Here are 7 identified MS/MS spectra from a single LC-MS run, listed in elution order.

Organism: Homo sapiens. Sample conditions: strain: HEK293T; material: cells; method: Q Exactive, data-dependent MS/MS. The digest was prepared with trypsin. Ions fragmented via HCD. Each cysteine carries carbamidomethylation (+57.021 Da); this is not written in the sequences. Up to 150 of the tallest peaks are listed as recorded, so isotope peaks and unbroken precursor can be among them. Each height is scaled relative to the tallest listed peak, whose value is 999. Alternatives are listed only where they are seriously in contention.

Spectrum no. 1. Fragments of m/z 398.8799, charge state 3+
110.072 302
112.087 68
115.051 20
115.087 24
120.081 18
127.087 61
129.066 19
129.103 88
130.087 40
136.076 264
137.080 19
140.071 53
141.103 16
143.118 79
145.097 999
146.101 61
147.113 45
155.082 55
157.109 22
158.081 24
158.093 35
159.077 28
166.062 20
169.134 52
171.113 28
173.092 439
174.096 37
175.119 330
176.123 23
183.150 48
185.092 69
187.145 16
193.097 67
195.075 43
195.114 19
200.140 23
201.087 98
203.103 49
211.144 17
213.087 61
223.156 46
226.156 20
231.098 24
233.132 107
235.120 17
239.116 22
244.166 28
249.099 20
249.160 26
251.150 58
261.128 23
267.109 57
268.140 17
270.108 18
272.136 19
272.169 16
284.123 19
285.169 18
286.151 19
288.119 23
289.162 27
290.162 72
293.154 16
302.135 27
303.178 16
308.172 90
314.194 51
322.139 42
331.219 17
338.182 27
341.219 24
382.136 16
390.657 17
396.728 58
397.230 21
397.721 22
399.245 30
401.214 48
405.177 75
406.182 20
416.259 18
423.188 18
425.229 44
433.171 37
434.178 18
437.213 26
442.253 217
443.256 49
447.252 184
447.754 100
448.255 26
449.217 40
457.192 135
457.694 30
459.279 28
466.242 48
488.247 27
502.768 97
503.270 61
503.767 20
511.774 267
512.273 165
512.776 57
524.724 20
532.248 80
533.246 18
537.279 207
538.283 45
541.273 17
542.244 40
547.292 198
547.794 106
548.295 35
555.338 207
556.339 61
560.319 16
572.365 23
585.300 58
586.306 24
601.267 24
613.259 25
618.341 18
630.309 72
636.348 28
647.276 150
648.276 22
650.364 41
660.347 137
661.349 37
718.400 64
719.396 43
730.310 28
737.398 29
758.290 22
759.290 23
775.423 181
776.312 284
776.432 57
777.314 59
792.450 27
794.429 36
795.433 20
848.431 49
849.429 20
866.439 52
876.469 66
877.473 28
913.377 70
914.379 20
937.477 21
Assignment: TAETGYIQRR 99%
Share of listed intensity explained: 54% | Protein's organism: Homo sapiens
Assigned peaks: imm(R-NH3) = 112.087, imm(Y) = 136.076, imm(Y) isotope = 137.080, a2 = 145.097, a2 isotope = 146.101, b2-H2O = 155.082, y1-H2O = 157.109, y1-NH3 = 158.093, int(TG) = 159.077, b2 = 173.092, b2 isotope = 174.096, y1 = 175.119, y1 isotope = 176.123, int(AE) = 201.087, int(ET-CO) = 203.103, int(ET-H2O) = 213.087, int(ET) = 231.098, int(ETG-H2O) = 270.108, b3-H2O = 284.123, int(QR) = 285.169, int(ETG) = 288.119, b3 = 302.135, y2-NH3 = 314.194, int(TGY) = 322.139, y2 = 331.219, y6(2+) = 396.728, y6(2+) isotope = 397.230, y3-NH3 = 442.253, y3-NH3 isotope = 443.256, y7(2+) = 447.252, y7(2+) isotope = 447.754, y7(2+) 2nd isotope = 448.255, y3 = 459.279, y8-H2O(2+) = 502.768, y8-H2O(2+) isotope = 503.270, y8-H2O(2+) 2nd isotope = 503.767, y8(2+) = 511.774, y8(2+) isotope = 512.273, y8(2+) 2nd isotope = 512.776, y9(2+) = 547.292, y9(2+) isotope = 547.794, y9(2+) 2nd isotope = 548.295, y4-NH3 = 555.338, y4-NH3 isotope = 556.339, y4 = 572.365, y5-NH3 = 718.400, y6-NH3 = 775.423, y6-NH3 isotope = 776.432, y6 = 792.450, y7-NH3 = 876.469, y7-NH3 isotope = 877.473

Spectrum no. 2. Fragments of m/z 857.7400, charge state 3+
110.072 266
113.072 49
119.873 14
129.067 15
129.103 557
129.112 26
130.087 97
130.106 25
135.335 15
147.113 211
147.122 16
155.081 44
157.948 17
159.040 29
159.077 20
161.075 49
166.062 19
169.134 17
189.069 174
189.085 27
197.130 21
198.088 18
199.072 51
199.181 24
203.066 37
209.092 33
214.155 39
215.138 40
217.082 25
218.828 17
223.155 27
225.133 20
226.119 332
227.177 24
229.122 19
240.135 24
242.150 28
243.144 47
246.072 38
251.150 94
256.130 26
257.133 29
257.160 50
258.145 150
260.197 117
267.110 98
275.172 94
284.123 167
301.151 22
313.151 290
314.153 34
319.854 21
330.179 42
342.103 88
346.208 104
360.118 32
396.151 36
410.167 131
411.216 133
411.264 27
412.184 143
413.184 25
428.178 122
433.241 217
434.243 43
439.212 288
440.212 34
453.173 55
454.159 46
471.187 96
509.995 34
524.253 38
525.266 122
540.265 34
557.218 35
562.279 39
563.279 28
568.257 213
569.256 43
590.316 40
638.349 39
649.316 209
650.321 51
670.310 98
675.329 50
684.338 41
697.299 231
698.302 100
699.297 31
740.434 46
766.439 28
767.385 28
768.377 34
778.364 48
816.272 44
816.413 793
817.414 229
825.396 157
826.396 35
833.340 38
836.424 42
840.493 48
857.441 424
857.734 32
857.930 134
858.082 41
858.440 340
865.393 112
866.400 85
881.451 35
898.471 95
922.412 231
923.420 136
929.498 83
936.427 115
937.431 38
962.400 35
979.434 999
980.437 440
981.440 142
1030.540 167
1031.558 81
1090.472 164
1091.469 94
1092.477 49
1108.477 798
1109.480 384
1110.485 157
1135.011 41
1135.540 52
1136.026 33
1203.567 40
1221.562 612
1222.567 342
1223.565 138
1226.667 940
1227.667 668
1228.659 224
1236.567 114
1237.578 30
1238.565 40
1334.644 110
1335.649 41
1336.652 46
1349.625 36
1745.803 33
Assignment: GMLHEEKPGEQILEGGSESESAQK with an M+1 precursor 90%
Share of listed intensity explained: 58% | Protein's organism: Homo sapiens
Assigned peaks: imm(H) = 110.072, y1-H2O = 129.103, y1-NH3 = 130.087, y1-H2O isotope = 130.106, y1 = 147.113, int(PG) = 155.081, int(SA) = 159.077, a2 = 161.075, b2 = 189.069, int(SE-CO) = 189.085, int(SE-H2O) = 199.072, int(IL-CO) = 199.181, int(QI-CO) = 214.155, int(SE) = 217.082, int(LH-CO) = 223.155, int(IL) = 227.177, int(QI) = 242.150, int(LH) = 251.150, y2-H2O = 257.160, y2-NH3 = 258.145, int(HE) = 267.110, y2 = 275.172, int(PGE) = 284.123, y3 = 346.208, int(HEE) = 396.151, a4 = 411.216, int(PGEQ) = 412.184, int(PGEQ) isotope = 413.184, y4 = 433.241, y4 isotope = 434.243, b4 = 439.212, b4 isotope = 440.212, int(PGEQI) = 525.266, a5 = 540.265, y5 = 562.279, y5 isotope = 563.279, b5 = 568.257, b5 isotope = 569.256, int(PGEQIL) = 638.349, y6 = 649.316, y6 isotope = 650.321, b12(2+) = 675.329, b6 = 697.299, b6 isotope = 698.302, y7 = 778.364, b7 = 825.396, b7 isotope = 826.396, y8 = 865.393, y8 isotope = 866.400, y9 = 922.412, y9 isotope = 923.420, y10-NH3 = 962.400, y10 = 979.434, y10 isotope = 980.437, y10 2nd isotope = 981.440, y11-H2O = 1090.472, y11-H2O isotope = 1091.469, y11-H2O 2nd isotope = 1092.477, y11 = 1108.477, y11 isotope = 1109.480, y11 2nd isotope = 1110.485, y12 = 1221.562, y12 isotope = 1222.567, y12 2nd isotope = 1223.565, b11 = 1236.567, b11 isotope = 1237.578, y13 = 1334.644, y13 isotope = 1335.649, y13 2nd isotope = 1336.652

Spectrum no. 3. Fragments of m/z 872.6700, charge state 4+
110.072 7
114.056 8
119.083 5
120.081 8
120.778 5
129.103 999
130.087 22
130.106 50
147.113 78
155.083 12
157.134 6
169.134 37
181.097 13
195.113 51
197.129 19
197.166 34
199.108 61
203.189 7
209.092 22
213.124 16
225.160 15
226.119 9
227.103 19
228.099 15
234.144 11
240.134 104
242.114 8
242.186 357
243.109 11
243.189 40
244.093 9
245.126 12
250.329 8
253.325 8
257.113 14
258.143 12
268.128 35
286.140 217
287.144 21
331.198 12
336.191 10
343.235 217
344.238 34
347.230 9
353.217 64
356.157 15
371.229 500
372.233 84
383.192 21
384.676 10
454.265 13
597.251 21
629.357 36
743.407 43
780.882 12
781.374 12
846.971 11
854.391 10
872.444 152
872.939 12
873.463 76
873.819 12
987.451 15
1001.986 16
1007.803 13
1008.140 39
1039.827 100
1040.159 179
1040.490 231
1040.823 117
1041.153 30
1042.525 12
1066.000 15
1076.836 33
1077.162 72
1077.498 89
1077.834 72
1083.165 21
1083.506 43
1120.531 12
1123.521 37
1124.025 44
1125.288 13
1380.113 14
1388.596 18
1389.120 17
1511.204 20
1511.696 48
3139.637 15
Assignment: IKEPPGSEEFKDEIVNDRDCSAVENGTQPVK 90%
Share of listed intensity explained: 72% | Protein's organism: Homo sapiens
Assigned peaks: imm(F) = 120.081, y1-H2O = 129.103, y1-NH3 = 130.087, y1-H2O isotope = 130.106, y1 = 147.113, int(PG) = 155.083, int(PV-CO) = 169.134, int(PP) = 195.113, int(PV) = 197.129, int(EP-CO) = 199.108, int(EP-H2O) = 209.092, b2-NH3 = 225.160, int(QP) = 226.119, int(EP) = 227.103, int(KE-H2O) = 240.134, int(PGS) = 242.114, b2 = 242.186, b2 isotope = 243.189, int(EN) = 244.093, int(KE) = 258.143, y3 = 343.235, y3 isotope = 344.238, b3-H2O = 353.217, b3 = 371.229, b3 isotope = 372.233, y4-NH3 = 454.265, int(PPGSEE) = 597.251, y6 = 629.357, y7 = 743.407, y14(2+) = 780.882, y28(3+) = 1039.827, y28(3+) isotope = 1040.159, y28(3+) 2nd isotope = 1040.490, y28(3+) 3rd isotope = 1040.823, b18(2+) = 1042.525, y19(2+) = 1066.000, y20(2+) = 1123.521, y20(2+) isotope = 1124.025

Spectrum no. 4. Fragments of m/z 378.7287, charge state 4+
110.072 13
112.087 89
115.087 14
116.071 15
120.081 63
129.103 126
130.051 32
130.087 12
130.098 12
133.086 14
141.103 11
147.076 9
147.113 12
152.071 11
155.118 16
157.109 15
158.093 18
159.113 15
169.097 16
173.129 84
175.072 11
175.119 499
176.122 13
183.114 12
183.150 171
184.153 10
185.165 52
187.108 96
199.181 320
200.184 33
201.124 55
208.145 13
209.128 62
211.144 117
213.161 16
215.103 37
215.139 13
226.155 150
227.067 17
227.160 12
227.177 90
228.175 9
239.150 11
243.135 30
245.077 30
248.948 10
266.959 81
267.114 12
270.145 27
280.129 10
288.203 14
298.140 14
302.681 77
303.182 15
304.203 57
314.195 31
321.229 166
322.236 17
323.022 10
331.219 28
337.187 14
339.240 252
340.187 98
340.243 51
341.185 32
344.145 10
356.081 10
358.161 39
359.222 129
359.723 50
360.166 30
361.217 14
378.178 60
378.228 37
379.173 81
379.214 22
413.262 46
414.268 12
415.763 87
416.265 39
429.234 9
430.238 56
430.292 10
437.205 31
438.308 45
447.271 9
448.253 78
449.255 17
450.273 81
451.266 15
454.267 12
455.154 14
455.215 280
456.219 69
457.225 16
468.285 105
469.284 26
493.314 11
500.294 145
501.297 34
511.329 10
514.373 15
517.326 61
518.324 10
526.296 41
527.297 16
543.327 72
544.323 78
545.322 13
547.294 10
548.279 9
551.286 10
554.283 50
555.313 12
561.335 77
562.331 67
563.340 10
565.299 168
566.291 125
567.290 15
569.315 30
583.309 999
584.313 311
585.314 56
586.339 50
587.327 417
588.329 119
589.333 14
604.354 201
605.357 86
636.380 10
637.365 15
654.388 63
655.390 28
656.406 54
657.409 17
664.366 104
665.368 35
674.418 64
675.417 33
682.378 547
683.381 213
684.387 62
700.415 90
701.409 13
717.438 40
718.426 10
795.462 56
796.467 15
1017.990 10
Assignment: KPIEDVLLSSVRR 99%
Share of listed intensity explained: 74% | Protein's organism: Homo sapiens
Assigned peaks: imm(R-NH3) = 112.087, int(SS-CO) = 147.076, y1-H2O = 157.109, y1-NH3 = 158.093, int(SV-CO) = 159.113, int(SV-H2O) = 169.097, int(LS-CO) = 173.129, int(SS) = 175.072, y1 = 175.119, y1 isotope = 176.122, int(LS-H2O) = 183.114, int(PI-CO) = 183.150, int(PI-CO) isotope = 184.153, int(VL-CO) = 185.165, int(SV) = 187.108, int(LL-CO) = 199.181, int(LL-CO) isotope = 200.184, int(LS) = 201.124, b2-H2O = 208.145, b2-NH3 = 209.128, int(PI) = 211.144, int(VL) = 213.161, int(DV) = 215.103, int(IE-CO) = 215.139, b2 = 226.155, int(ED-H2O) = 227.067, b2 isotope = 227.160, int(LL) = 227.177, int(IE) = 243.135, int(ED) = 245.077, y5(2+) = 302.681, y5(2+) isotope = 303.182, y2-NH3 = 314.195, b3-H2O = 321.229, b3-H2O isotope = 322.236, y2 = 331.219, b3 = 339.240, int(PIE) = 340.187, b3 isotope = 340.243, int(EDV) = 344.145, int(IED) = 358.161, y6(2+) = 359.222, y6(2+) isotope = 359.723, y3-NH3 = 413.262, y3-NH3 isotope = 414.268, y7(2+) = 415.763, y7(2+) isotope = 416.265, y3 = 430.292, b4-H2O = 450.273, int(PIED) = 455.215, int(PIED) isotope = 456.219, int(PIED) 2nd isotope = 457.225, b4 = 468.285, b4 isotope = 469.284, y4-NH3 = 500.294, y4-NH3 isotope = 501.297, y4 = 517.326, y4 isotope = 518.324, int(PIEDV) = 554.283, a5 = 555.313, b5-H2O = 565.299, b5 = 583.309, b5 isotope = 584.313, b5 2nd isotope = 585.314, y5-H2O = 586.339, y5 = 604.354, y5 isotope = 605.357, a6 = 654.388, a6 isotope = 655.390, b6-H2O = 664.366, b6-H2O isotope = 665.368, b6 = 682.378, b6 isotope = 683.381, b6 2nd isotope = 684.387, y6-NH3 = 700.415, y6 = 717.438, b7 = 795.462, b7 isotope = 796.467

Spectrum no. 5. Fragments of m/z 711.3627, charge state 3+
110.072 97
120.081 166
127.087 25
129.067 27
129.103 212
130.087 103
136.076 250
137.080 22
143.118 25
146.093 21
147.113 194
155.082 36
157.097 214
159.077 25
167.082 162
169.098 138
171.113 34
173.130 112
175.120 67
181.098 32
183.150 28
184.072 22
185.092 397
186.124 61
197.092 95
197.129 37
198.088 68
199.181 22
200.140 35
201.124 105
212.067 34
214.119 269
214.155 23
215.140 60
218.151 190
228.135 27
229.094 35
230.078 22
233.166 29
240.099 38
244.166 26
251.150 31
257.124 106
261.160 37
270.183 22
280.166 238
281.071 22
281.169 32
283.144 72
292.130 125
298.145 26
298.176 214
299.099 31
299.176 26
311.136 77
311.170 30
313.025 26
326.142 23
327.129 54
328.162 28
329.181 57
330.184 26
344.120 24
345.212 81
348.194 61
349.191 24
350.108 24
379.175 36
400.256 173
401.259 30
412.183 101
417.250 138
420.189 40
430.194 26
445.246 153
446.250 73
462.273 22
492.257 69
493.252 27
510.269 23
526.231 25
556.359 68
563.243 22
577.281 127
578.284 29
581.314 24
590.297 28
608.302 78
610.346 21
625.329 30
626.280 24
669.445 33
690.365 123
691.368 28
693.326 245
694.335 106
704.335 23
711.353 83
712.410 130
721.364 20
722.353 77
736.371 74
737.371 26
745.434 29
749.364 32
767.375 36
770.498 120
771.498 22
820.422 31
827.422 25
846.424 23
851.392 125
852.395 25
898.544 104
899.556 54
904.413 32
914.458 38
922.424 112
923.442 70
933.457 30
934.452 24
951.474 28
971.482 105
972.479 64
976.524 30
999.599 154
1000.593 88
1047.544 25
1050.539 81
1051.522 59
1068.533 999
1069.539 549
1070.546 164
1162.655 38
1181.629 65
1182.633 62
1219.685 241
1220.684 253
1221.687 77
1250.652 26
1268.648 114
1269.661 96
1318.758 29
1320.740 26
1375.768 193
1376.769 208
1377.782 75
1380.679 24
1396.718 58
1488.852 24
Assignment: PSIFYQQSLPGSHLTEEAK 99%
Share of listed intensity explained: 56% | Protein's organism: Homo sapiens
Assigned peaks: imm(H) = 110.072, imm(F) = 120.081, int(PG-CO) = 127.087, y1-H2O = 129.103, y1-NH3 = 130.087, imm(Y) = 136.076, imm(Y) isotope = 137.080, y1 = 147.113, int(PG) = 155.082, a2 = 157.097, b2-H2O = 167.082, b2 = 185.092, int(LT-H2O) = 197.129, y2-H2O = 200.140, y2-NH3 = 201.124, int(LT) = 215.140, y2 = 218.151, int(IF-CO) = 233.166, int(HL) = 251.150, int(QQ) = 257.124, int(IF) = 261.160, a3 = 270.183, b3-H2O = 280.166, b3-H2O isotope = 281.169, int(YQ) = 292.130, b3 = 298.176, b3 isotope = 299.176, y3-H2O = 329.181, int(SIF-H2O) = 330.184, int(SIF) = 348.194, int(PGSH) = 379.175, a4 = 417.250, int(YQQ) = 420.189, b4 = 445.246, b4 isotope = 446.250, int(PGSHL) = 492.257, y5 = 577.281, y5 isotope = 578.284, b5-H2O = 590.297, b5 = 608.302, y6 = 690.365, y6 isotope = 691.368, b6 = 736.371, b6 isotope = 737.371, b15-NH3(2+) = 820.422, y7 = 827.422, b7-H2O = 846.424, y8 = 914.458, b8-H2O = 933.457, b8-H2O isotope = 934.452, y9 = 971.482, y9 isotope = 972.479, y10-H2O = 1050.539, y10-NH3 = 1051.522, y10 = 1068.533, y10 isotope = 1069.539, y10 2nd isotope = 1070.546, y11 = 1181.629, y11 isotope = 1182.633, y12-H2O = 1250.652, y12 = 1268.648, y12 isotope = 1269.661, y13 = 1396.718

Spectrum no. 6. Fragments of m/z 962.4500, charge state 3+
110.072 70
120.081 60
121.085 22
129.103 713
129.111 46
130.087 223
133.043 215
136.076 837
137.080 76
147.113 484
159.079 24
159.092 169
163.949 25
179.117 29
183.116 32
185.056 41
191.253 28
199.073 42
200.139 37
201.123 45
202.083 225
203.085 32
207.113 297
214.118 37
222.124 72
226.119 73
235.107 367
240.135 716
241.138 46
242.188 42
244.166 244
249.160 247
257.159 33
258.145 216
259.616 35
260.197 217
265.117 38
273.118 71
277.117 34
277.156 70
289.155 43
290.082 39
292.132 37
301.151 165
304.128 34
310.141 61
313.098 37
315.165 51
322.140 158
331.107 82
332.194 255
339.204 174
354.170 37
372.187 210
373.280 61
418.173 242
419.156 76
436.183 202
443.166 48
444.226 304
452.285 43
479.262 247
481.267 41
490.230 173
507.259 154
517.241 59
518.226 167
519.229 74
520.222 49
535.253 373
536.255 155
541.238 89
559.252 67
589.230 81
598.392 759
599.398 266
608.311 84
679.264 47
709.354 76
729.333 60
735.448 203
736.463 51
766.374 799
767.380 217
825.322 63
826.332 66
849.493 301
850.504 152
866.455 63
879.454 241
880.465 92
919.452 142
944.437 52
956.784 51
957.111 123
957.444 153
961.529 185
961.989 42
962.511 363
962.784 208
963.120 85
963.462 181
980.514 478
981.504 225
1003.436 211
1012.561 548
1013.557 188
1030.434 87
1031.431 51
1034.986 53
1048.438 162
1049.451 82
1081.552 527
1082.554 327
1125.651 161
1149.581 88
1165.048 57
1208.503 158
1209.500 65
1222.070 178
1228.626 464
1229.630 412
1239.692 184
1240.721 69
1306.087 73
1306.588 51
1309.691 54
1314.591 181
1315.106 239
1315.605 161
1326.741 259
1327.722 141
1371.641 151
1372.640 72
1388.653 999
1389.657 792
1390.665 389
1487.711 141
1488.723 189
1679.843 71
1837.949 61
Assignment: EKWDCESICSTYSNLYNHPQLIK 99%
Share of listed intensity explained: 36% | Protein's organism: Homo sapiens
Assigned peaks: imm(H) = 110.072, y1-H2O = 129.103, y1-NH3 = 130.087, imm(C(cam)) = 133.043, imm(Y) = 136.076, imm(Y) isotope = 137.080, y1 = 147.113, imm(W) = 159.092, b2-H2O = 240.135, b2-H2O isotope = 241.138, y2-H2O = 242.188, b2 = 258.145, y2 = 260.197, int(SNL) = 315.165, int(PQL) = 339.204, y3 = 373.280, b3 = 444.226, int(PQLI) = 452.285, b4-H2O = 541.238, b4 = 559.252, y5 = 598.392, y5 isotope = 599.398, y6 = 735.448, y7 = 849.493, y15(2+) = 919.452, parent-NH3(3+) = 956.784, parent-NH3(3+) isotope = 957.111, parent-NH3(3+) 2nd isotope = 957.444, y8 = 1012.561, y8 isotope = 1013.557, b8-H2O = 1030.434, b8-H2O isotope = 1031.431, b8 = 1048.438, y9 = 1125.651, y10 = 1239.692, y21-NH3(2+) = 1306.087, y21-NH3(2+) isotope = 1306.588, y11-NH3 = 1309.691, y21(2+) = 1314.591, y11 = 1326.741

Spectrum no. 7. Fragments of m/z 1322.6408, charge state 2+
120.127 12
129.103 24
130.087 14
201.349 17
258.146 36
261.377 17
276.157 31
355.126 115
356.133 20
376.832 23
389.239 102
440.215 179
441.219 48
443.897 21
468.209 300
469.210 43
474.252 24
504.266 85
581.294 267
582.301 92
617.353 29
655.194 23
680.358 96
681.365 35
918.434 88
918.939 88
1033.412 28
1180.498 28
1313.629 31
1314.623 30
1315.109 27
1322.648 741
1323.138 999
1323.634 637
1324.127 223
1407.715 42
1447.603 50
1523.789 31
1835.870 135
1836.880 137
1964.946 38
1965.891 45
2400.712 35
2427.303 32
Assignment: [Gln->pyro-Glu]-QENILVEPDTDEQRDYVIDLEK 90%
Share of listed intensity explained: 40% | Protein's organism: Homo sapiens
Assigned peaks: y1-H2O = 129.103, y1-NH3 = 130.087, y2-H2O = 258.146, y2 = 276.157, b3 = 355.126, b3 isotope = 356.133, y3 = 389.239, a4 = 440.215, a4 isotope = 441.219, b4 = 468.209, b4 isotope = 469.210, y4 = 504.266, b5 = 581.294, b5 isotope = 582.301, y5 = 617.353, b6 = 680.358, b6 isotope = 681.365, y15(2+) = 918.434, y15(2+) isotope = 918.939, parent-H2O(2+) = 1313.629, y11 = 1407.715, y15 = 1835.870, y15 isotope = 1836.880